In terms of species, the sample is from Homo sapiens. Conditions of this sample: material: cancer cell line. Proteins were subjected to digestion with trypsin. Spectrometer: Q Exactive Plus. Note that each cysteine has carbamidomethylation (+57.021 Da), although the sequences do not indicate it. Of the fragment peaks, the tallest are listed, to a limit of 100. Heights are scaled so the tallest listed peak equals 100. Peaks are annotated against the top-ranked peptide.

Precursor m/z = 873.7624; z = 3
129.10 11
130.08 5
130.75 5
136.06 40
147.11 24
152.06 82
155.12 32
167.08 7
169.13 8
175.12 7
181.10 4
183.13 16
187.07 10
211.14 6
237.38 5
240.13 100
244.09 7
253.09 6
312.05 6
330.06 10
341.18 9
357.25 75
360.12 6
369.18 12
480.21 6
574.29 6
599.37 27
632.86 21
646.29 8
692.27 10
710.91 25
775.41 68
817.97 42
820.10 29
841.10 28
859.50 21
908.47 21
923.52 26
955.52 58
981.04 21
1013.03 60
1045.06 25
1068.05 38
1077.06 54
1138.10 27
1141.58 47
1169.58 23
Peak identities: 147.11 is y1 +K, 357.25 is y3 +PL, 599.37 is y5 +LE, 632.86 is y11^2+, 710.91 is y12^2+ +R, 817.97 is y14^2+ +TL, 955.52 is y16^2+ +QM(+15.99), 1013.03 is y17^2+ +D, 1077.06 is y18^2+ +Q, 1141.58 is y19^2+ +E, 129.10 is y1-H2O, 130.08 is y1-NH3, 923.52 is y16-CH4SO^2+, 981.04 is y17-CH4SO^2+, 1045.06 is y18-CH4SO^2+, 1068.05 is y18-H2O^2+, 240.13 is b3-H3PO4, 369.18 is b4-H3PO4, 253.09 is a2, 841.10 is precursor-H3PO4^3+, 187.07 is internal-GE, 211.14 is internal-PL, 244.09 is internal-QD
Likeliest peptide: S(+79.97)LGEQDQM(+15.99)TLRPPEKVDLEPLK [90%]
Chemical formula: C109H184N29O41PS
Theoretical neutral mass: 2618.2663 Da
Precursor mass error: -0.3 ppm
Share of listed intensity explained: 61%
Backbone bonds with an ion: 10 of 21
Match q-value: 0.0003
Precursor neutral mass: 2618.265 Da
Stretches of unproven order: S1-G3, Q7-M8, T9-L10, P12-D17, L18-E19, P20-L21